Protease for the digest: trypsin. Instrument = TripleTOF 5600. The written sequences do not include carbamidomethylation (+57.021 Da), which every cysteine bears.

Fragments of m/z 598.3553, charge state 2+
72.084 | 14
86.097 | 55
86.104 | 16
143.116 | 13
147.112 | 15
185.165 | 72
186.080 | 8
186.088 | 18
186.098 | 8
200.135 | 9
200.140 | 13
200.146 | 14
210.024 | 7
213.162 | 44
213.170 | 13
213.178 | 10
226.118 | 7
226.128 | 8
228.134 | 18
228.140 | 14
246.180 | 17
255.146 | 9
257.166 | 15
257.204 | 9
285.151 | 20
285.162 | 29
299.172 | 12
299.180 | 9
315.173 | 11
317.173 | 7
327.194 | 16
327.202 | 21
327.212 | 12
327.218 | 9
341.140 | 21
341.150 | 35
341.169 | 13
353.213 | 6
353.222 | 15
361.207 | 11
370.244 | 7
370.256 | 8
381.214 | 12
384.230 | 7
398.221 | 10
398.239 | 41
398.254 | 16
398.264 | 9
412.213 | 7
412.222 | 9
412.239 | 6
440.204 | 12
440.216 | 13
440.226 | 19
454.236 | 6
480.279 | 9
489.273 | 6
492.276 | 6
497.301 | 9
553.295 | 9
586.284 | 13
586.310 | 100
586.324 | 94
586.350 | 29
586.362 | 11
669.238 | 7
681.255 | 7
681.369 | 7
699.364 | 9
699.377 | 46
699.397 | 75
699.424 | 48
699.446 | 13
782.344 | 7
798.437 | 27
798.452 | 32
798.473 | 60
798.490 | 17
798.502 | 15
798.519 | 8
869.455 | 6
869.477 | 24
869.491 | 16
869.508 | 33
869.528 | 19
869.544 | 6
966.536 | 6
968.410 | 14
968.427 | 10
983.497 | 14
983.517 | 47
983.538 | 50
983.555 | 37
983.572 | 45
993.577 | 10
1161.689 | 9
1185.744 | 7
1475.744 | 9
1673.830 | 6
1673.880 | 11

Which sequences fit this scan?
{"VLNAVLPQDVK": "99%"}

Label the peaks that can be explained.
imm(L/I) (86.097) | y(1) (147.112) | a(2) (185.165) | b(2) (213.162) | y(2) (246.180) | y(5)-NH3^2+ (285.151) | int. LNA (299.172) | b(3) (327.202) | y(3) (361.207) | a(4) (370.244) | b(4)-NH3 (381.214) | b(4) (398.239) | int. PQDV (440.216) | b(5)-NH3 (480.279) | y(4) (489.273) | y(9)^2+ (492.276) | b(5) (497.301) | y(5) (586.324) | y(6) (699.397) | y(7) (798.473) | y(8) (869.508) | y(9)-NH3 (966.536) | y(9) (983.555)

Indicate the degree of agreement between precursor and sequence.
The error is -1.0 ppm, given a calculated m/z of 598.3559.